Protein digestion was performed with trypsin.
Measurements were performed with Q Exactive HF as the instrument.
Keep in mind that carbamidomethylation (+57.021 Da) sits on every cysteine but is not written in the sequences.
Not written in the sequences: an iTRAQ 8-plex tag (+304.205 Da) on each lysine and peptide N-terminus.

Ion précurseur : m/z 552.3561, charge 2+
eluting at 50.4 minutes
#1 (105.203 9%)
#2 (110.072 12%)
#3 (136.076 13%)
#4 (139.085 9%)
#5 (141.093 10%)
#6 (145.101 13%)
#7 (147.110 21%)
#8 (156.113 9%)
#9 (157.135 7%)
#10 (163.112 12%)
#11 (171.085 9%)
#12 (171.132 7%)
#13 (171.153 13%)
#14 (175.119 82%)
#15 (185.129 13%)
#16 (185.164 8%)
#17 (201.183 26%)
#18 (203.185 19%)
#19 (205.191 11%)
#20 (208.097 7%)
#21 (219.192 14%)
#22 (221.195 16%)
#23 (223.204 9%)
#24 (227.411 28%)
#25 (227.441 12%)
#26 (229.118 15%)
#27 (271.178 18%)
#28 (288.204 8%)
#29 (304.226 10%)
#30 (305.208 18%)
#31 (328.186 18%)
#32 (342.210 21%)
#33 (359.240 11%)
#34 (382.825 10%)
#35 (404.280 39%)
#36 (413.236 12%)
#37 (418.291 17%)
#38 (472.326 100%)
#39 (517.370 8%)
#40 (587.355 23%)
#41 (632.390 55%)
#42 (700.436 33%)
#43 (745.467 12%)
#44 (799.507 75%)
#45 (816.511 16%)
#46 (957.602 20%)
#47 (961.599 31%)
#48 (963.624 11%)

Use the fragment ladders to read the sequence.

Neutral mass 1102.698 Da (precursor m/z 552.3561, 2+).

We read the y series from the C-terminus, starting from water plus a proton (19.018):
y1 175.119: +156.101 = R
y2 288.204: +113.085 = L/I
y3 359.240: +71.036 = A
y4 472.326: +113.086 = L/I
y5 587.355: +115.029 = D
y6 700.436: +113.081 = L/I
Going from the last y ion to the whole peptide (MH+): 403.27 = V with the terminal +304.21

b series, read from the N-terminus, starting from a proton (1.007):
b1 404.280: +403.273 = V with the terminal +304.21
b2 517.370: +113.090 = L/I
b3 632.390: +115.020 = D
b4 745.467: +113.077 = L/I
b5 816.511: +71.044 = A
Gap between the last b ion and the whole peptide (MH+, less water): 269.18 = perhaps L/I + R (order unknown)

The matched peptide is VLDLALR, calculated mass 1102.702 Da. Telling L from I takes more than these masses.

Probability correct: 0.99
Fragment assignments:
472.33 y4
175.12 y1
632.39 b3
404.28 b1
700.44 y6
587.36 y5
342.21 y3-NH3
271.18 y2-NH3
816.51 b5
229.12 int(LD)
185.13 int(LA)
745.47 b4
359.24 y3
517.37 b2
288.20 y2
157.14 int(LA-CO)